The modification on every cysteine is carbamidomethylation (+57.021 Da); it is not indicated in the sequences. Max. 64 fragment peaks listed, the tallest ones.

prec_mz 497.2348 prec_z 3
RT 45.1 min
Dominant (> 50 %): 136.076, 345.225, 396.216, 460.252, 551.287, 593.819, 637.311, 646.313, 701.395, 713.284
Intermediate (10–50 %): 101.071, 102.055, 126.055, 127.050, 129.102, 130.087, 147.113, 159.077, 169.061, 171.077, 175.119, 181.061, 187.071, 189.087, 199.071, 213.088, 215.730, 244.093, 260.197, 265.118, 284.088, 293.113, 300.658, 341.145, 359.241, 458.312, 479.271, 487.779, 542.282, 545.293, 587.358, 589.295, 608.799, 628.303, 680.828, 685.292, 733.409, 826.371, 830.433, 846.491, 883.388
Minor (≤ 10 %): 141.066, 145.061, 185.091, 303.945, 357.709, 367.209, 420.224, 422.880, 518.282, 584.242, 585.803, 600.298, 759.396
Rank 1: ESGN(deam)GRELGEDGLR, probability 99%
Modifications: deamidation on N4; Elemental formula: C58H96N20O26; Precursor error: +1.4 ppm; Intensity explained: 46%; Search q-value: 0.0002; Source protein: Aldehyde dehydrogenase X, mitochondrial (Aldh1b1, Q9CZS1); Species: Mus musculus; Observed mass: 1488.683 Da; Order not fixed by the main ion series: G5-E7, G12-L13
Identified fragments:
175.119	y1
345.225	y3
460.252	y4
589.295	y5
646.313	y6
759.396	y7
551.287	y10++
608.799	y11++
637.311	y12++
680.828	y13++
628.303	y6-H2O
542.282	y10-H2O++
199.071	b2-H2O
584.242	b6-H2O
713.284	b7-H2O
826.371	b8-H2O
883.388	b9-H2O
102.055	a1
189.087	a2
127.050	internal SG-H2O
145.061	internal SG
159.077	internal GE-CO
169.061	internal GE-H2O
187.071	internal GE

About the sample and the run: Sample organism: Mus musculus. Sample details: genotype: wild type; health: healthy. The sample was digested using trypsin. Note that the data were acquired on Q Exactive HF-X with HCD fragmentation.